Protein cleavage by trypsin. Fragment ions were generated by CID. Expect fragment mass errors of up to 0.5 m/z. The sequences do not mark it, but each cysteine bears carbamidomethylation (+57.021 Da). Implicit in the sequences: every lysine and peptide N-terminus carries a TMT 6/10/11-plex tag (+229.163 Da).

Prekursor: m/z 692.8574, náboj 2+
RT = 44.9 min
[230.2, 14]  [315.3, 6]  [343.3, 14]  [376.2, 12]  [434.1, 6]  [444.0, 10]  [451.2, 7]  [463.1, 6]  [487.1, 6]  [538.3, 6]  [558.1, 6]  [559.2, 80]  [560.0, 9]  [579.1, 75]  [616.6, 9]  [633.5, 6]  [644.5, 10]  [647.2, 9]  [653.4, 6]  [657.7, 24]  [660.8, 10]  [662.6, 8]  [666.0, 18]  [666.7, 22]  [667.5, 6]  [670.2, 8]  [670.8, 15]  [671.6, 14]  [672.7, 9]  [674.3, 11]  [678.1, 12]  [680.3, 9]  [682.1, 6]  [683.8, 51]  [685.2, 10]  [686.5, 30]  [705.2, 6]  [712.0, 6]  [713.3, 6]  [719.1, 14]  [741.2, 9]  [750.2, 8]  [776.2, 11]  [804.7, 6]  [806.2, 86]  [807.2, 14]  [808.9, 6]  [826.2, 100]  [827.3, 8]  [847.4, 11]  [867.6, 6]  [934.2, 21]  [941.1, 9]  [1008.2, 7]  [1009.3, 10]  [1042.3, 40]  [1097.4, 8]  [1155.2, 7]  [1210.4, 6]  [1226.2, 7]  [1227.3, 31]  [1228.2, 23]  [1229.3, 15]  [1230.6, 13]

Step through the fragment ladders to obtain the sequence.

With a charge of 2+, the precursor at m/z 692.8574 amounts to 1383.700 Da as a neutral molecule.

y ladder, read from the C-terminal end, beginning with water plus a proton (19.018):
y? 451.2: +432.2 = a stretch that the mass alone does not identify
y? 579.1: +127.9 = Q
y? 666.0: +86.9 = S
y? 826.2: +160.2 = C(+57.02)
y? 941.1: +114.9 = D
y? 1042.3: +101.2 = T
Between the last y ion and the whole peptide (MH+): 342.4 = L/I with the terminal +229.16

Starting from a proton (1.007), the b series reads from the N-terminus:
b1 343.3: +342.3 = L/I with the terminal +229.16
b2 444.0: +100.7 = T
b3 559.2: +115.2 = D
b4 719.1: +159.9 = C(+57.02)
b5 806.2: +87.1 = S
b6 934.2: +128.0 = Q
b7 1097.4: +163.2 = Y
b8 1210.4: +113.0 = L/I
From the last b ion to the whole peptide (MH+ - H2O): 156.3 = R

ITDCSQYLR is the matched peptide, and its calculated mass is 1383.702 Da. The mass differences alone cannot distinguish L from I.

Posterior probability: 99%
Fragment matches: 826.2 [y6]; 806.2 [b5]; 559.2 [b3]; 579.1 [y4]; 683.8 [precursor-18^2]; 1042.3 [y8]; 934.2 [b6]; 666.0 [y5]; 719.1 [b4]; 807.2 [b5+i]; 343.3 [b1]; 444.0 [b2]; 941.1 [y7]; 560.0 [b3+i]; 1097.4 [b7]; 827.3 [y6+i]; 451.2 [y3]; 1210.4 [b8]; 434.1 [y3-17]